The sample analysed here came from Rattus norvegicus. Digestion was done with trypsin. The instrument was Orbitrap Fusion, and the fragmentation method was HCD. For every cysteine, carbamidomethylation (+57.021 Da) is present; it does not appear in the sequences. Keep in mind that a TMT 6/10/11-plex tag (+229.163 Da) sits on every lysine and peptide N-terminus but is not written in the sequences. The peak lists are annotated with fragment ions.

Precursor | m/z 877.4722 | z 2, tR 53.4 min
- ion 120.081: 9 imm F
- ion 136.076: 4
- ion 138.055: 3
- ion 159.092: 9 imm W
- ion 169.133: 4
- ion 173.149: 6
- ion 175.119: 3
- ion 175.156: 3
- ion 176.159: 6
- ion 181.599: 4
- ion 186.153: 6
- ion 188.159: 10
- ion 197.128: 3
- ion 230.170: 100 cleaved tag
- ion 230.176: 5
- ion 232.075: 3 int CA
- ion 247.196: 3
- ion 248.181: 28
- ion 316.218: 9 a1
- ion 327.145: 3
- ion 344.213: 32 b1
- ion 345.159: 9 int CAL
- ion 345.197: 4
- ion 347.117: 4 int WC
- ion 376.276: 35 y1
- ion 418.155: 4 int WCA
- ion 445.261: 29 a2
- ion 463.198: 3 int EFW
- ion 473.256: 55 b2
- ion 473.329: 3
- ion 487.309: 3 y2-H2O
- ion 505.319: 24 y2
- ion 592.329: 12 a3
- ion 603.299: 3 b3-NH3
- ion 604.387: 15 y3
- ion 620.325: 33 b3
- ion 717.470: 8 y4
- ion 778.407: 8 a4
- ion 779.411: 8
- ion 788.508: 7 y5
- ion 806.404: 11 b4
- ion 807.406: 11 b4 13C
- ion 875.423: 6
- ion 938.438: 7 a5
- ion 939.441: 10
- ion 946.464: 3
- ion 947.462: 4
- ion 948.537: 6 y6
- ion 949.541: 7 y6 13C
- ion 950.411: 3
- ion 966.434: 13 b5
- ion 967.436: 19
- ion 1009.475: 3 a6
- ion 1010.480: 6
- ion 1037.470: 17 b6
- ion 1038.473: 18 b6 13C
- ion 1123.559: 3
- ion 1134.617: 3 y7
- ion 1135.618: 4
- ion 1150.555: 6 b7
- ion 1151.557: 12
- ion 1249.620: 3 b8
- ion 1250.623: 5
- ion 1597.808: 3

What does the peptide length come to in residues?
It contains 10 residues.

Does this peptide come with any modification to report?
No.

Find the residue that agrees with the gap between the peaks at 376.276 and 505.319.
The match is glutamate (E): gap 129.043, residue mass 129.043.

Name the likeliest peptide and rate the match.
NEFWCALVEK
Probability: 0.99

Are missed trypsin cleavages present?
No.